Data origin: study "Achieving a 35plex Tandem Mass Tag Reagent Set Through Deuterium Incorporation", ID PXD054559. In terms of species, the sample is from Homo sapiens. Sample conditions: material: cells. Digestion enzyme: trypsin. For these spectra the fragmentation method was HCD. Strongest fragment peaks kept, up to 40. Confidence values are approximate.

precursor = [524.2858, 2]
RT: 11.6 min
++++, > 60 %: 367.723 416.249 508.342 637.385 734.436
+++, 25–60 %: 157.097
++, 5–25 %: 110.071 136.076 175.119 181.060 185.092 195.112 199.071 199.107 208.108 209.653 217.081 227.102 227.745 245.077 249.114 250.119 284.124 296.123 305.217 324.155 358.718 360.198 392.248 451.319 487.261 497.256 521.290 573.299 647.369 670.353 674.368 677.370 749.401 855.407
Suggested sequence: [Acetyl]-SSPPEGK[TMTpro] [confident]
Backbone bonds with an ion: 5 of 6
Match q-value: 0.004
Protein match: Death-associated protein 1 (DAP, P51397)
Location: 2-8
Protein's organism: Homo sapiens
Order not fixed by the main ion series: S1-S2
Interpreted peaks: y1 at 451.319, y2 at 508.342, y3 at 637.385, y4 at 734.436, y4^2 at 367.723, y5^2 at 416.249, b2 at 217.081, y4-H2O^2 at 358.718, b2-H2O at 199.071, b3-H2O at 296.123, SP-CO internal at 157.097, SP internal at 185.092, PP internal at 195.112, PE-CO internal at 199.107, PE internal at 227.102, PEG internal at 284.124, PPE internal at 324.155, tag ion at 305.217